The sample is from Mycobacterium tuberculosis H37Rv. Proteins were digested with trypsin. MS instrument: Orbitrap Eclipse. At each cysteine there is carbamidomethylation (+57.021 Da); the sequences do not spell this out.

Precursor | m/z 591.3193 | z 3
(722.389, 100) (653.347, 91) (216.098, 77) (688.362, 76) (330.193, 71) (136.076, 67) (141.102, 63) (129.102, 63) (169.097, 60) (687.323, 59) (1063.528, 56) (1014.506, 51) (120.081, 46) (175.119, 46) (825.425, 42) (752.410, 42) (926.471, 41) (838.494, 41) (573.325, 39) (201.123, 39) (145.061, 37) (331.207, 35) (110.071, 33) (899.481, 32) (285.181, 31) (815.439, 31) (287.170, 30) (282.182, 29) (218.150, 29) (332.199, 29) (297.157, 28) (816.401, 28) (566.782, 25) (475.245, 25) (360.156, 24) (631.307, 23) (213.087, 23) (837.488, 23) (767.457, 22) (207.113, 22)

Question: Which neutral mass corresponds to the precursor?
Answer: The calculation (m/z − 1.00728) × 3 returns 1770.936 Da.

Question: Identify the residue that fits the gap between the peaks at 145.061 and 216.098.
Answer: That is a gap of 71.037, so it matches alanine (A) (residue mass 71.037).

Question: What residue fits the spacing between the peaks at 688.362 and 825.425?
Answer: Here the gap is 137.063, a match for histidine (H) with its residue mass of 137.059.

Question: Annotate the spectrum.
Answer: 175.12 [y1] | 688.36 [y6] | 825.43 [y7] | 926.47 [y8] | 1063.53 [y9] | 722.39 [y13^2] | 145.06 [b2] | 216.10 [b3] | 282.18 [internal ALP] | 475.25 [internal VHTH] | 110.07 [Imm-H]

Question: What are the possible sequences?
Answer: SGALPALVHTHPSETVR [confident]

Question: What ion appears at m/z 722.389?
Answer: m/z 722.389 is due to y13^2, that is, the last 13 residues (PALVHTHPSETVR), charge 2+.

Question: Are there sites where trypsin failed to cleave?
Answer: No missed cleavages.

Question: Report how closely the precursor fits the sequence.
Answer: The calculated value is m/z 591.3198, and the resulting error is -0.9 ppm.

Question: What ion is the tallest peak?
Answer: Identity of m/z 722.389: y13^2 - the last 13 residues (PALVHTHPSETVR), charge 2+.